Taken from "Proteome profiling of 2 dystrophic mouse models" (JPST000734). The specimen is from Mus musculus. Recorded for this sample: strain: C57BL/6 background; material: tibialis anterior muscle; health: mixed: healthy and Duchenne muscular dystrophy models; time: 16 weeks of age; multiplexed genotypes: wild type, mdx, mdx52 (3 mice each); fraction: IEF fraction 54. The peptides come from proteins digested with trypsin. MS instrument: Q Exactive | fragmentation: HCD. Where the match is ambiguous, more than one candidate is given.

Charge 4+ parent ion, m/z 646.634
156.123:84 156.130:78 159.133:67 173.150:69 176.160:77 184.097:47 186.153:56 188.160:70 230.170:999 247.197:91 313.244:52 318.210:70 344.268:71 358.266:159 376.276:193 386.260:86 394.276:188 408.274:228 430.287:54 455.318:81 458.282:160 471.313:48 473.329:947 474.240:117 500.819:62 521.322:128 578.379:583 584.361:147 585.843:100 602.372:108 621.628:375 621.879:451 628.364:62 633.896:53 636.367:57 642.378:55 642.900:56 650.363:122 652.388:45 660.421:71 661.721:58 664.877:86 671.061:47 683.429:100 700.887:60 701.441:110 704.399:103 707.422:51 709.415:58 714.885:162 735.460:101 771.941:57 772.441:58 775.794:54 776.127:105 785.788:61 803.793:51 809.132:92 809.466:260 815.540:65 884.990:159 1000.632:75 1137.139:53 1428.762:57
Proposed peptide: [TMT6plex]-K[Succinyl]K[TMT6plex]PEEEEPK[TMT6plex]VEPK[TMT6plex] - 0.90
Modifications: a TMT 6/10/11-plex tag on the N-terminus, succinylation on K1, a TMT 6/10/11-plex tag on K2, a TMT 6/10/11-plex tag on K9 and a TMT 6/10/11-plex tag on K13
Monoisotopic mass: 2582.4979 Da
Intensity explained: 60%
Bonds covered: 10 of 12
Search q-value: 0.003
Taxon: Mus musculus
Peak annotations:
* 230.170 = cleaved tag
* 473.329 = y2
* 578.379 = y6^2
* 408.274 = b2^2
* 376.276 = y1
* 714.885 = b7^2
* 458.282 = b1
* 884.990 = y11^2
* 358.266 = y1-18
* 584.361 = y3-18
* 521.322 = b4^2
* 650.363 = b6^2
* 701.441 = y4
* 602.372 = y3
* 704.399 = b11^3
* 683.429 = y4-18
* 585.843 = b5^2
* 455.318 = y2-18
* 815.540 = b2
* 628.364 = b9^3
* 772.441 = y9^2 13C
* 709.415 = y12^3
* 1428.762 = b7
* 771.941 = y9^2
* 642.900 = y7^2
* 642.378 = parent-17^4
* 430.287 = a1
* 633.896 = y7-18^2
* 707.422 = y8^2